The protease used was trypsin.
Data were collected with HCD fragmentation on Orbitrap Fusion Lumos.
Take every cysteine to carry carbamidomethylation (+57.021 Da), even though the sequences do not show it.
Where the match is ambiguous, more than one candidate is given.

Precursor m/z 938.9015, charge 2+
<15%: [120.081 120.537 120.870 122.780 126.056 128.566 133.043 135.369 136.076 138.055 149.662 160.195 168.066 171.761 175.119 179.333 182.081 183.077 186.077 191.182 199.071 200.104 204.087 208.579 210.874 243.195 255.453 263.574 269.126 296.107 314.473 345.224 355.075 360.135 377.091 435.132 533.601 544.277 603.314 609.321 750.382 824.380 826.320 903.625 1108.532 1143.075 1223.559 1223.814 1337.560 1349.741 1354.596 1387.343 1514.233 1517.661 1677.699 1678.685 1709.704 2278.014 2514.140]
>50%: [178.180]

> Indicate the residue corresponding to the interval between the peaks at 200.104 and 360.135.
Spacing 160.031 -> cysteine (C) with carbamidomethylation, residue mass 160.031.

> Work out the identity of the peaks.
y10	1223.559
y9	1108.532
y11	1354.596
y12	1517.661
b2	200.104
y6	750.382
y13	1677.699
y1	175.119
y5	603.314
b3	360.135
b2-NH3	183.077
y11-NH3	1337.560
imm(C(cam))	133.043
imm(F)	120.081
y3	345.224
imm(Y)	136.076

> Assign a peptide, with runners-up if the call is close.
AQCYMDTEQFEEAVR 99%